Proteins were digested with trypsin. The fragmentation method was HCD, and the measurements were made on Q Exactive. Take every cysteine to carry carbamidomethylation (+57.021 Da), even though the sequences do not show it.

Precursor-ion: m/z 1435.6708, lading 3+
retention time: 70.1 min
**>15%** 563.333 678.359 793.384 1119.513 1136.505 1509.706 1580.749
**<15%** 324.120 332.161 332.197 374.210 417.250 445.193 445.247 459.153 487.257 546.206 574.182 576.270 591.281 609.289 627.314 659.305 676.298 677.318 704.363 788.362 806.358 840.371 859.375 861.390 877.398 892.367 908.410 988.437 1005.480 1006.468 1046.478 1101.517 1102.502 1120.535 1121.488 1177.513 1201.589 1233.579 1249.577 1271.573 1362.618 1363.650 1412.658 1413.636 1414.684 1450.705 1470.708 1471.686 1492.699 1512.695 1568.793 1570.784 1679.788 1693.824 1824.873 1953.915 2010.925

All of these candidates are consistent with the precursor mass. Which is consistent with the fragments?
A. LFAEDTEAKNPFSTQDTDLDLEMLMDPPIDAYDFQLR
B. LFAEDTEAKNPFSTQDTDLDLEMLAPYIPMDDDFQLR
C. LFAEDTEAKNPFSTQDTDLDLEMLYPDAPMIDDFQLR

B, LFAEDTEAKNPFSTQDTDLDLEMLAPYIPMDDDFQLR.

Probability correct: 99%
Explained peaks:
mz,ion
332.161,PFS internal
332.197,b3
374.210,PYI internal
445.193,DTDL internal
445.247,LAPY internal
459.153,PMDD internal
487.257,LEML internal
563.333,y4
574.182,PMDDD internal
576.270,b5
659.305,b6-18
676.298,PFSTQD internal
677.318,b6
678.359,y5
788.362,b7-18
793.384,y6
806.358,b7
859.375,b8-18
877.398,b8
908.410,y7
1005.480,b9
1101.517,b10-18
1102.502,b10-17
1119.513,b10
1136.505,y9
1249.577,y10
1363.650,b12
1412.658,y11
1450.705,b13
1471.686,y25^2+
1492.699,y12-17
1509.706,y12
1580.749,y13
1679.788,b15
1693.824,y14
1824.873,y15
1953.915,y16
2010.925,b18